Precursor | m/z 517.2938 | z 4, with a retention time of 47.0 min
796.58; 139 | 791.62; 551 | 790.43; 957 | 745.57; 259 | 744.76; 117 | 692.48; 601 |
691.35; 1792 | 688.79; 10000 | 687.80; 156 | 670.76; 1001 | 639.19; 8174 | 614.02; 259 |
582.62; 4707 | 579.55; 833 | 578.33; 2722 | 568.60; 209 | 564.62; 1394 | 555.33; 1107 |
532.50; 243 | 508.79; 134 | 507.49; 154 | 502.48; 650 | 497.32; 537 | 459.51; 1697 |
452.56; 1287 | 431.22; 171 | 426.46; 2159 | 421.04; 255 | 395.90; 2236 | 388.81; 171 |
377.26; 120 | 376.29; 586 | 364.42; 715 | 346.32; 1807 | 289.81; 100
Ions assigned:
  376.29 y1 +K(tmt)
  364.42 y4²⁺ +HDV
  421.04 y5²⁺ +L
  502.48 y6²⁺ +Y
  582.62 y7²⁺ +C(cam)
  639.19 y8²⁺ +L
  426.46 y8³⁺
  688.79 y9²⁺ +V
  459.51 y9³⁺
  578.33 b3 +(tmt)-SNF
  691.35 b4 +L
  346.32 b4²⁺
  790.43 b5 +V
  395.90 b5²⁺
  452.56 b6²⁺ +L
  532.50 b7²⁺ +C(cam)
  614.02 b8²⁺ +Y
  670.76 b9²⁺ +L
  377.26 y1 isotope
  692.48 b4 isotope
  791.62 b5 isotope
Sequence: (tmt)-SNFLVLC(cam)YLHDVK(tmt) (confidence 99%)
Modified residues: a TMT 6/10/11-plex tag on the N-terminus, carbamidomethylation on C7 and a TMT 6/10/11-plex tag on K13; Elemental formula: C90[13C]8H154N20[15N]2O24S; Precursor error: +1.2 ppm; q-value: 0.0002; Protein: Prolyl endopeptidase (PREP, P48147); Residues: 346-358; Organism: Homo sapiens

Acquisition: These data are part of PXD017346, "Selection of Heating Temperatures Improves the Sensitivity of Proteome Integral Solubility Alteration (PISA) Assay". Species sampled: Homo sapiens. Digestion of the proteins employed trypsin. Recorded with CID fragmentation (instrument: Orbitrap Fusion). Fragment m/z values are accurate only to about 0.5.